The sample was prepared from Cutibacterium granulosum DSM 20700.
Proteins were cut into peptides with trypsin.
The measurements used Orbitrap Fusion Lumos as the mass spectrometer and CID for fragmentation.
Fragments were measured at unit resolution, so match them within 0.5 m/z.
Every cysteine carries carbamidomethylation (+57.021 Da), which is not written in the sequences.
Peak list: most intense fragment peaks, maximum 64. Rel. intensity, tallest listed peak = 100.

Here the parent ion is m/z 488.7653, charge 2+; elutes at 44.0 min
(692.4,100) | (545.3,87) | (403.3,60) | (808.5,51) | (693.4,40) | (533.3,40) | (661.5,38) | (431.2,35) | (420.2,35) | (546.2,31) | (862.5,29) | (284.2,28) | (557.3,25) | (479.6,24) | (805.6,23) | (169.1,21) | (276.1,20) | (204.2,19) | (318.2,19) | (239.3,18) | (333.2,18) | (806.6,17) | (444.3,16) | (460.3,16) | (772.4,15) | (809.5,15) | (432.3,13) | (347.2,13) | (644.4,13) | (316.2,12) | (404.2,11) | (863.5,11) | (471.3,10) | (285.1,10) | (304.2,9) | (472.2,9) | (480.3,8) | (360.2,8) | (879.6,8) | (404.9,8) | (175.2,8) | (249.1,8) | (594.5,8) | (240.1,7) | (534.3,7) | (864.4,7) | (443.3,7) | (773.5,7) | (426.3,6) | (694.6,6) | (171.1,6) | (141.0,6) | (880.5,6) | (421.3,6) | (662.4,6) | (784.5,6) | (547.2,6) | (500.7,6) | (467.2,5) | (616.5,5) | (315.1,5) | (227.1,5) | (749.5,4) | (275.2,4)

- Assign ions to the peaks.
  175.2 -> y1 +R; 276.1 -> y2 +T; 333.2 -> y3 +G; 420.2 -> y4 +S; 533.3 -> y5 +L; 661.5 -> y6 +Q; 808.5 -> y7 +F; 404.9 -> y7++; 169.1 -> b2 +PA; 316.2 -> b3 +F; 444.3 -> b4 +Q; 557.3 -> b5 +L; 644.4 -> b6 +S; 315.1 -> y3-H2O; 426.3 -> b4-H2O; 784.5 -> b8-H2O; 141.0 -> a2; 479.6 -> p-H2O++; 421.3 -> y4 isotope; 534.3 -> y5 isotope; 662.4 -> y6 isotope; 809.5 -> y7 isotope

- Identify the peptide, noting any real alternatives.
  PAFQLSGTR
Estimated probability: 0.99

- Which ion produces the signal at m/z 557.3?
  The peak at m/z 557.3 is assigned to b5, which represents the first 5 residues (PAFQL), charge 1+.

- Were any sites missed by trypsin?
  No site was missed.